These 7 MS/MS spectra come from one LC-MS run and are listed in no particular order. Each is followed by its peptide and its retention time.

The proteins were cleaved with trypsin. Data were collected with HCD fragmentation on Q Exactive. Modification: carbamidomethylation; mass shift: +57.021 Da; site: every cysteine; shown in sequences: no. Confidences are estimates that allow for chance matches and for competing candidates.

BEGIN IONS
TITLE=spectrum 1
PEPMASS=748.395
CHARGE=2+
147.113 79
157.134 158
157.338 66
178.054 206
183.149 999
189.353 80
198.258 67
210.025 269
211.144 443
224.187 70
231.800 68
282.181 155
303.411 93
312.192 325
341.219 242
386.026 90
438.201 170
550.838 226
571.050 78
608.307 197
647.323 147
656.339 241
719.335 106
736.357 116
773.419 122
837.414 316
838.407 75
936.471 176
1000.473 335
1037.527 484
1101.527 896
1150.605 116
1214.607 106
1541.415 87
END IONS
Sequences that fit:
  LAPITYTQGLGM[Oxidation]SK	almost certain, 99%
What each peak is: 147.113 (y(1)) | 438.201 (y(4)) | 608.307 (y(6)) | 837.414 (y(8)) | 1000.473 (y(9)) | 1101.527 (y(10)) | 1214.607 (y(11)) | 656.339 (y(12)^2+) | 282.181 (b(3)) | 719.335 (y(7)-NH3) | 773.419 (y(8)-CH4SO) | 1037.527 (y(10)-CH4SO) | 1150.605 (y(11)-CH4SO) | 647.323 (y(12)-H2O^2+) | 157.134 (a(2)) | 183.149 (internal-PI-CO) | 211.144 (internal-PI) | 312.192 (internal-PIT)
Elution time: 43.3 minutes

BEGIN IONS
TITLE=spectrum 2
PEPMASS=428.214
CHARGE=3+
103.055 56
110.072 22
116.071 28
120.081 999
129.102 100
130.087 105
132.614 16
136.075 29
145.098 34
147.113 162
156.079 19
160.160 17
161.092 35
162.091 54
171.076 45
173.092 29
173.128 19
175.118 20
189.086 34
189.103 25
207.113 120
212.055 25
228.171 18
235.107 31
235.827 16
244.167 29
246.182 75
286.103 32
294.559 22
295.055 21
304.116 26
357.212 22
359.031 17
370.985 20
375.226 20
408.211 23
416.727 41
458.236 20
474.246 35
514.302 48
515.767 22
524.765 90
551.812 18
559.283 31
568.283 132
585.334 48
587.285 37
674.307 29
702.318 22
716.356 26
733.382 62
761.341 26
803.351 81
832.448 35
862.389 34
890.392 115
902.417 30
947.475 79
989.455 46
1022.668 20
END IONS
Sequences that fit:
  FSTDVSRDEVK	almost certain, 99%
What each peak is: 147.113 (y(1)) | 246.182 (y(2)) | 375.226 (y(3)) | 733.382 (y(6)) | 832.448 (y(7)) | 416.727 (y(7)^2+) | 947.475 (y(8)) | 474.246 (y(8)^2+) | 524.765 (y(9)^2+) | 568.283 (y(10)^2+) | 235.107 (b(2)) | 129.102 (y(1)-H2O) | 130.087 (y(1)-NH3) | 228.171 (y(2)-H2O) | 357.212 (y(3)-H2O) | 716.356 (y(6)-NH3) | 408.211 (y(7)-NH3^2+) | 515.767 (y(9)-H2O^2+) | 559.283 (y(10)-H2O^2+) | 890.392 (b(8)-H2O) | 207.113 (a(2)) | 161.092 (internal-ST-CO) | 171.076 (internal-ST-H2O) | 189.086 (internal-ST) | 286.103 (internal-STD-H2O) | 304.116 (internal-STD) | 458.236 (internal-DVSR) | 120.081 (Imm-F)
Elution time: 31.9 minutes

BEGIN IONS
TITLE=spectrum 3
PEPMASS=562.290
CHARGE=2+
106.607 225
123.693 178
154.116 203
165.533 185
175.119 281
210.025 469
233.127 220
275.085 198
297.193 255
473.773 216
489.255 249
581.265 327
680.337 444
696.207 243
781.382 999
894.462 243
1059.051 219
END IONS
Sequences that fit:
  AGTLTVNYER	almost certain, 99%
What each peak is: 175.119 (y(1)) | 581.265 (y(4)) | 680.337 (y(5)) | 781.382 (y(6)) | 894.462 (y(7)) | 489.255 (y(8)-H2O^2+)
Elution time: 35.5 minutes

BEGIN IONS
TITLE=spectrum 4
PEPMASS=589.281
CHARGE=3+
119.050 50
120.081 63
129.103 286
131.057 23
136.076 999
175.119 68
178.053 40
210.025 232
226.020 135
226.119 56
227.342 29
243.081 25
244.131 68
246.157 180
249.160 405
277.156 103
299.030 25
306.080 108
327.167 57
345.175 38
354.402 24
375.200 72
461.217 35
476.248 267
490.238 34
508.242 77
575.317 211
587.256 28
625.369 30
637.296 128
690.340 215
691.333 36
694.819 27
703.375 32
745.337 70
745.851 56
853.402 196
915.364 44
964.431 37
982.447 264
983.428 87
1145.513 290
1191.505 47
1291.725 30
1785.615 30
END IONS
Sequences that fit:
  YLTDKYEYDVTEAR	almost certain, 99%
What each peak is: 175.119 (y(1)) | 246.157 (y(2)) | 375.200 (y(3)) | 476.248 (y(4)) | 575.317 (y(5)) | 690.340 (y(6)) | 853.402 (y(7)) | 982.447 (y(8)) | 1145.513 (y(9)) | 637.296 (y(10)^2+) | 694.819 (y(11)^2+) | 745.337 (y(12)^2+) | 277.156 (b(2)) | 1191.505 (b(9)) | 964.431 (y(8)-H2O) | 587.256 (b(9)-H2O^2+) | 249.160 (a(2)) | 244.131 (internal-DK) | 327.167 (internal-TDK-H2O) | 345.175 (internal-TDK) | 508.242 (internal-TDKY) | 136.076 (Imm-Y)
Elution time: 39.9 minutes

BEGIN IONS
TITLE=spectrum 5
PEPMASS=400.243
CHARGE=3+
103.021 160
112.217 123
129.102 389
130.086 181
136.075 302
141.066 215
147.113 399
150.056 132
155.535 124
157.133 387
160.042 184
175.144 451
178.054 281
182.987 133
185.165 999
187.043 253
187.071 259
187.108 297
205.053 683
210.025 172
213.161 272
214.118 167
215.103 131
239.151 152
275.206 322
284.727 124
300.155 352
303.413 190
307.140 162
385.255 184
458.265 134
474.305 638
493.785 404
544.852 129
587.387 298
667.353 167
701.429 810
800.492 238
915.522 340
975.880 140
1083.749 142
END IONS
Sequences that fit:
  VLADVNLAQKK	almost certain, 99%
What each peak is: 147.113 (y(1)) | 275.206 (y(2)) | 474.305 (y(4)) | 587.387 (y(5)) | 701.429 (y(6)) | 800.492 (y(7)) | 915.522 (y(8)) | 458.265 (y(8)^2+) | 493.785 (y(9)^2+) | 213.161 (b(2)) | 129.102 (y(1)-H2O) | 130.086 (y(1)-NH3) | 385.255 (y(3)-H2O) | 185.165 (a(2)) | 187.071 (internal-AD) | 187.108 (internal-DV-CO) | 214.118 (internal-VN) | 215.103 (internal-DV) | 300.155 (internal-LAD)
Elution time: 33.6 minutes

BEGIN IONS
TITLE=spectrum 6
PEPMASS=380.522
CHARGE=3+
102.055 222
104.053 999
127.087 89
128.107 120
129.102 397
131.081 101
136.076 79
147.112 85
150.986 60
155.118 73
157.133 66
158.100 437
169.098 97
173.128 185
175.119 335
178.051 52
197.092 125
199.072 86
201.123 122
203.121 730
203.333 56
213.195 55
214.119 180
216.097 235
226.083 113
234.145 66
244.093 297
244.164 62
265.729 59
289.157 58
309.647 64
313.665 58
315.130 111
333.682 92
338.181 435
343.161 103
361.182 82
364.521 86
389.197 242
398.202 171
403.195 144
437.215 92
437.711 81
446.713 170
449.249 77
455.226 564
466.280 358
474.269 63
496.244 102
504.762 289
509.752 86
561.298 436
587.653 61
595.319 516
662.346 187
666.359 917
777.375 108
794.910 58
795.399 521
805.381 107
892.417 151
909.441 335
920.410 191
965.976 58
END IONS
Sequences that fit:
  MVNEAEKYR	almost certain, 99%
What each peak is: 175.119 (y(1)) | 338.181 (y(2)) | 466.280 (y(3)) | 595.319 (y(4)) | 666.359 (y(5)) | 333.682 (y(5)^2+) | 795.399 (y(6)) | 398.202 (y(6)^2+) | 909.441 (y(7)) | 455.226 (y(7)^2+) | 504.762 (y(8)^2+) | 449.249 (y(3)-NH3) | 289.157 (y(4)-H2O^2+) | 389.197 (y(6)-H2O^2+) | 892.417 (y(7)-NH3) | 446.713 (y(7)-NH3^2+) | 496.244 (y(8)-NH3^2+) | 203.121 (a(2)) | 214.119 (internal-VN) | 216.097 (internal-NE-CO) | 226.083 (internal-NE-H2O) | 244.093 (internal-NE) | 315.130 (internal-NEA) | 343.161 (internal-VNE) | 102.055 (Imm-E) | 104.053 (Imm-M) | 136.076 (Imm-Y)
Elution time: 27.2 minutes

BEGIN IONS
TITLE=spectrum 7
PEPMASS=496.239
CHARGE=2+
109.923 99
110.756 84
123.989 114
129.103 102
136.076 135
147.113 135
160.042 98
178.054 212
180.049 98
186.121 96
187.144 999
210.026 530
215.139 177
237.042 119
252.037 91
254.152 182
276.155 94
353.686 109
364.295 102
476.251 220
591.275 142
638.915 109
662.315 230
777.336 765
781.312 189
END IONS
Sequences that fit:
  TLDADEATR	almost certain, 99%
What each peak is: 476.251 (y(4)) | 591.275 (y(5)) | 662.315 (y(6)) | 777.336 (y(7)) | 215.139 (b(2)) | 187.144 (a(2))
Elution time: 28.6 minutes